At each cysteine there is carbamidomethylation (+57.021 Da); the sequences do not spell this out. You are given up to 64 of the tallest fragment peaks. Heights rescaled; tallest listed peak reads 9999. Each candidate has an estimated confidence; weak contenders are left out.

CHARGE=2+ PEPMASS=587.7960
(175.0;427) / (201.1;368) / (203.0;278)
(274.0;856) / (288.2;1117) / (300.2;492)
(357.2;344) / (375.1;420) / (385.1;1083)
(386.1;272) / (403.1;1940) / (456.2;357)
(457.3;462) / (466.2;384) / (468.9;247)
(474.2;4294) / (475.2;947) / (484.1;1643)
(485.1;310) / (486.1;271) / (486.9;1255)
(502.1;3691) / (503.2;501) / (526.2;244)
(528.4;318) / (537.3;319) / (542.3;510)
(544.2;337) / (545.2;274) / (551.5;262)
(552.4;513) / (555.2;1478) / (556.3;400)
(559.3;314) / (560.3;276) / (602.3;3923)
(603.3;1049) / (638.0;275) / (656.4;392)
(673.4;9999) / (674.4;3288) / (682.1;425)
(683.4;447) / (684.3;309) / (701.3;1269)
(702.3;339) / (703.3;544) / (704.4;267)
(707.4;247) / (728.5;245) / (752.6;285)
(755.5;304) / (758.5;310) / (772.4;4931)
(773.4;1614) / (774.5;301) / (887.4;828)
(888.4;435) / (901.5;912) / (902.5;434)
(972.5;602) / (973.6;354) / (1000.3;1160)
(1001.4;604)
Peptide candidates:
  SDAEVAQWLR (confidence 99%)
Modifications: none; Elemental formula: C51H79N15O17; Calculated monoisotopic mass: 1173.5778 Da; Share of listed intensity explained: 85%; Cleavages seen: 9 of 9; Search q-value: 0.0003; Protein match: Probable eukaryotic initiation factor 4A (TCDM_08197, V5AST3); Location: 45-54; Protein's organism: Trypanosoma cruzi; Observed mass: 1173.577 Da; Stretches of unproven order: none
Ion assignments:
- 203.0: b2
- 274.0: b3
- 288.2: y2
- 375.1: a4
- 385.1: b4-H2O
- 403.1: b4
- 456.2: y3-H2O
- 457.3: y3-NH3
- 474.2: y3
- 475.2: y3 isotope
- 484.1: b5-H2O
- 485.1: b5-H2O isotope
- 486.9: y8^2+
- 502.1: b5
- 503.2: b5 isotope
- 544.2: y9^2+
- 555.2: b6-H2O
- 556.3: b6-H2O isotope
- 602.3: y4
- 603.3: y4 isotope
- 656.4: y5-NH3
- 673.4: y5
- 674.4: y5 isotope
- 701.3: b7
- 702.3: b7 isotope
- 772.4: y6
- 773.4: y6 isotope
- 887.4: b8
- 888.4: b8 isotope
- 901.5: y7
- 902.5: y7 isotope
- 972.5: y8
- 973.6: y8 isotope
- 1000.3: b9
- 1001.4: b9 isotope

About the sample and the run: The biological source of the sample is Trypanosoma cruzi Dm28c. Protein digestion was performed with trypsin. Which instrument? LTQ Orbitrap XL ETD. Fragment tolerance: 0.5 m/z.